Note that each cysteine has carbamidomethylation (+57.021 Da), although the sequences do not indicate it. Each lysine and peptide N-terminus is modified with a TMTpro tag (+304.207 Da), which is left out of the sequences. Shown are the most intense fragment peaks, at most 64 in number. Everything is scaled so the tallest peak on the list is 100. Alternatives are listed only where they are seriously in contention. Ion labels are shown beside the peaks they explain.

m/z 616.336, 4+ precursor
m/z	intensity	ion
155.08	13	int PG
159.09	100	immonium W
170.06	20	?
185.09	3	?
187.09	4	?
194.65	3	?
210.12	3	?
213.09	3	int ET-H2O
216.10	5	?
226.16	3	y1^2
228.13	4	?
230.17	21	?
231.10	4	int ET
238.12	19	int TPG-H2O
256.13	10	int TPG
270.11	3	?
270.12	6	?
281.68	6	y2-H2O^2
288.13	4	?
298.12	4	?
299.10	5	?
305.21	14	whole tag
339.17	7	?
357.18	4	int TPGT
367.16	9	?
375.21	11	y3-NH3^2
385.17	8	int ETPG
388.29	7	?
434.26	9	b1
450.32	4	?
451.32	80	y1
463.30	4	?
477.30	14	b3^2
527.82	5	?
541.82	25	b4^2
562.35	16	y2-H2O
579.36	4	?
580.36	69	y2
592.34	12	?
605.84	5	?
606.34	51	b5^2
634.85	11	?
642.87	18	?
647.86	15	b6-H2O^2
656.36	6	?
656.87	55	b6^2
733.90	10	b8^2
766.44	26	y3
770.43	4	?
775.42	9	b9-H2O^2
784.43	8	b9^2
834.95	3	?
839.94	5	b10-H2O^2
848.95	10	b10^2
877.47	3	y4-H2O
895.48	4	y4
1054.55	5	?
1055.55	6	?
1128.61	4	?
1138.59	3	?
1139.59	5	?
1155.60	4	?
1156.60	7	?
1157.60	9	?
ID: ESKEETPGTEWEK (confidence 99%)
Chemical formula: C90[13C]21H175N19[15N]6O36
Matched intensity: 73%
Bonds covered: 10 of 12
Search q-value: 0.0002
Source protein: Clathrin light chain B (CLTB, P09497)
Residues: 182-194
Taxon: Homo sapiens

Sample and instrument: In terms of species, the sample is from Homo sapiens. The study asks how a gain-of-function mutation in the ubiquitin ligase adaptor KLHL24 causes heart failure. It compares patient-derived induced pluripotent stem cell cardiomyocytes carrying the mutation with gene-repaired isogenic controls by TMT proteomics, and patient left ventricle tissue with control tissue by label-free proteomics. The peptides result from digestion with trypsin. Setup: Orbitrap Exploris 480, HCD.